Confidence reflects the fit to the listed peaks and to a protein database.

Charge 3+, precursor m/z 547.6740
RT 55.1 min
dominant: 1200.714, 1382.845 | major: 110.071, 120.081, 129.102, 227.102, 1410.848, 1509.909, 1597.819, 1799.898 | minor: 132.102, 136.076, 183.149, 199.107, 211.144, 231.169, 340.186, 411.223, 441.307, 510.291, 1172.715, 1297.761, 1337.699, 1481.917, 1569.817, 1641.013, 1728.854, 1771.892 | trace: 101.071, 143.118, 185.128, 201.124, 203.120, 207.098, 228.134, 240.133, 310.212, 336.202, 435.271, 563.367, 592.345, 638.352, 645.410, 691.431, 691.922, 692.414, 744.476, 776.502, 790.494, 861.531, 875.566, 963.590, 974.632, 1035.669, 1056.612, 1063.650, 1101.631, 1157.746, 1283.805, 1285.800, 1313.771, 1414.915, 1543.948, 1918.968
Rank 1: PELAVQKVVVHPLVL - secure
Monoisotopic mass: 1640.0025 Da; Mass error: -1.4 ppm; Intensity explained: 63%; Backbone bonds with an ion: 13 of 14; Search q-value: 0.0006; Source protein: 26S proteasome non-ATPase regulatory subunit 7 (Psmd7, P26516); Location: 2-16; Taxon: Mus musculus; Observed mass: 1640.000 Da; Stretches of unproven order: none
Assignments: imm. Q at 101.071, imm. H at 110.071, y1 at 132.102, int PL-CO at 183.149, int LA at 185.128, a2 at 199.107, int PL at 211.144, b2 at 227.102, int VQ at 228.134, y2 at 231.169, int PLV at 310.212, int VVH at 336.202, b3 at 340.186, b4 at 411.223, int VVVH at 435.271, y4 at 441.307, b5 at 510.291, b11-NH3 2+ at 592.345, b6 at 638.352, y7 at 776.502, y8 at 875.566, b10 at 1063.650, a11 at 1172.715, b11 at 1200.714, b12 at 1297.761, a13 at 1382.845, b13 at 1410.848, y13 at 1414.915, a14 at 1481.917, b14 at 1509.909, y14 at 1543.948, prec at 1641.013

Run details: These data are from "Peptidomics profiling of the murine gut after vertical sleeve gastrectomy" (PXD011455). Taxonomy: Mus musculus. Take into account that no protease digestion was applied to these peptides. MS used: Q Exactive.